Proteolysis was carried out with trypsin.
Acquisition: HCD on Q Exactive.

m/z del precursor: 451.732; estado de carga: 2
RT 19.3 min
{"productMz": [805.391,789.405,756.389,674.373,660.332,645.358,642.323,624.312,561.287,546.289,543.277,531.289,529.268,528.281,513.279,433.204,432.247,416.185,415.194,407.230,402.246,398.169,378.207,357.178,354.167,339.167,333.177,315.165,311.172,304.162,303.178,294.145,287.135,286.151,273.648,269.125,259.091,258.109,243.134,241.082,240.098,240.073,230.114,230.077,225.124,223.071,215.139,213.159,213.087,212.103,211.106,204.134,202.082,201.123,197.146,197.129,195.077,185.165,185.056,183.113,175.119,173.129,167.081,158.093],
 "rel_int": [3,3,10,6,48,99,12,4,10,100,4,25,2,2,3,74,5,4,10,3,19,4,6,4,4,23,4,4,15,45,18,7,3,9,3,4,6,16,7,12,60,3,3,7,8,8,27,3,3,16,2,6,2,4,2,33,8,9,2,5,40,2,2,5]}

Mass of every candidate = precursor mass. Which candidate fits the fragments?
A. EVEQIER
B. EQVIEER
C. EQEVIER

EQVIEER (B). Count of matched b and y ions: 2 for A, 8 for B and 4 for C.

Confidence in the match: near certain, 99%
Peaks accounted for: y1 (175.119) | y2 (304.162) | y3 (433.204) | y4 (546.289) | y4^2+ (273.648) | y5 (645.358) | b2 (258.109) | b3 (357.178) | y1-NH3 (158.093) | y2-H2O (286.151) | y2-NH3 (287.135) | y3-H2O (415.194) | y4-H2O (528.281) | y4-NH3 (529.268) | y6-NH3 (756.389) | y6-H2O^2+ (378.207) | b2-H2O (240.098) | b2-NH3 (241.082) | b3-H2O (339.167) | a2 (230.114) | int(VI-CO) (185.165) | int(VI) (213.159) | int(IE-CO) (215.139) | int(IE-H2O) (225.124) | int(IE) (243.134) | int(EE) (259.091)